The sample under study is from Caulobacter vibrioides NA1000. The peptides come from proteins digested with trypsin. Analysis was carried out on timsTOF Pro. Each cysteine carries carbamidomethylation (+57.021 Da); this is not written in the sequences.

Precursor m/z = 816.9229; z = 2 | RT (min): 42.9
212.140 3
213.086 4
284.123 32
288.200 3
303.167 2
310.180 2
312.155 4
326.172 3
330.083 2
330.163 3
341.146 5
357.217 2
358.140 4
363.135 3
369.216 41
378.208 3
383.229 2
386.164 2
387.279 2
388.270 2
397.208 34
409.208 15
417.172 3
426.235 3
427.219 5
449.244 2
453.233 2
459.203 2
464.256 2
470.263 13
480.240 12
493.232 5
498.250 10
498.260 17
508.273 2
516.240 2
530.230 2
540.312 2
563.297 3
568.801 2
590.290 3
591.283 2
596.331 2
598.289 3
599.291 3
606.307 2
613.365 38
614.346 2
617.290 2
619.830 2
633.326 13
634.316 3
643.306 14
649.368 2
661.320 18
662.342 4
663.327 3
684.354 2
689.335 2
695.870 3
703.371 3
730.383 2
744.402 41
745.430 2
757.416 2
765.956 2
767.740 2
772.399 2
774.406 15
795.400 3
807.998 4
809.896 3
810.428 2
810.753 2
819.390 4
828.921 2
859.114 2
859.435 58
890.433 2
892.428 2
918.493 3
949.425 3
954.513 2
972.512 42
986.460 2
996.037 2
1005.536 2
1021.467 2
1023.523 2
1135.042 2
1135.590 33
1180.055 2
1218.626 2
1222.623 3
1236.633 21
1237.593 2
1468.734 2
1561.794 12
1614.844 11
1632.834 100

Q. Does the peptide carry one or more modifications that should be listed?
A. No modifications to list.

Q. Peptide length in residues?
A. 14 amino acid residues.

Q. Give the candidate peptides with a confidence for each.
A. APDITYIDMPEVLR, firm

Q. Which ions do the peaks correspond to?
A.
288.200	y2
387.279	y3
613.365	y5
744.402	y6
859.435	y7
972.512	y8
1135.590	y9
1236.633	y10
1561.794	y13
284.123	b3
397.208	b4
498.260	b5
661.320	b6
774.406	b7
596.331	y5-NH3
954.513	y8-H2O
1218.626	y10-H2O
772.399	y13-H2O^2
480.240	b5-H2O
643.306	b6-H2O
369.216	a4
470.263	a5
633.326	a6
1632.834	precursor
213.086	int. PD
326.172	int. PDI
427.219	int. PDIT
493.232	int. DITY
703.371	int. PDITYI

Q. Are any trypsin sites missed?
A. No, none.

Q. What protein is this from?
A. ADP-L-glycero-D-manno-heptose-6-epimerase (hldD, A0A0H3C831), residues 275 to 288.